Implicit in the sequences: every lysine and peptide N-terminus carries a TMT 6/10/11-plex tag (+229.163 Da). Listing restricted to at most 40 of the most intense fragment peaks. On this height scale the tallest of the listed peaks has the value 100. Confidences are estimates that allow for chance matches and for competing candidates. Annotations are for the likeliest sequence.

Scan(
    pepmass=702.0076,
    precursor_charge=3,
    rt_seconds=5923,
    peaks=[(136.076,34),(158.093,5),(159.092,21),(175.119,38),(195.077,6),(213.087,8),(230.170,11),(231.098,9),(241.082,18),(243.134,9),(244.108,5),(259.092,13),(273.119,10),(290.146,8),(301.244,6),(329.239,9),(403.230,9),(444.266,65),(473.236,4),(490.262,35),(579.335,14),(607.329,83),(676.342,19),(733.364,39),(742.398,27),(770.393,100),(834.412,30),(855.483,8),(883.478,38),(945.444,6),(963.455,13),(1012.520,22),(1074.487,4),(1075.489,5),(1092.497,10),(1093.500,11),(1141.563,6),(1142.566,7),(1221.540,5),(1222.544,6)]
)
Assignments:
175.119,y1 +R
290.146,y2 +D
403.230,y3 +L
490.262,y4 +S
676.342,y5 +W
733.364,y6 +G
834.412,y7 +T
963.455,y8 +E
1092.497,y9 +E
1221.540,y10 +E
329.239,b1 +V
444.266,b2 +D
607.329,b3 +Y
770.393,b4 +Y
883.478,b5 +L
1012.520,b6 +E
1141.563,b7 +E
158.093,y1-NH3
273.119,y2-NH3
473.236,y4-NH3
945.444,y8-H2O
1074.487,y9-H2O
301.244,a1
579.335,a3
742.398,a4
855.483,a5
213.087,internal ET-H2O
231.098,internal ET
241.082,internal EE-H2O
243.134,internal LE
244.108,internal GW
259.092,internal EE
136.076,Imm-Y
159.092,Imm-W
230.170,intact tag
1075.489,y9-H2O 13C
1093.500,y9 13C
1142.566,b7 13C
1222.544,y10 13C
Top hit: VDYYLEEETGWSLDR (0.99)
Modifications: only the fixed ones
Precursor error: +0.5 ppm
Order taken from the database: none

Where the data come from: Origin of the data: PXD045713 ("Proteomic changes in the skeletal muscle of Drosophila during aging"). This sample is of Drosophila melanogaster origin. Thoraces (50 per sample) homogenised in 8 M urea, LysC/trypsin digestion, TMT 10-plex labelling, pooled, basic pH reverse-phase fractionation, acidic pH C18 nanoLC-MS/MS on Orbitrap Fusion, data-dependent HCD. Sample conditions: run type: fraction series; strain: w1118; material: thorax (skeletal muscle), male; mixed conditions: age 1 week and 8 weeks; fraction: 7. The peptides come from proteins digested with trypsin. Tandem mass spectra were obtained on Orbitrap Fusion by means of HCD fragmentation.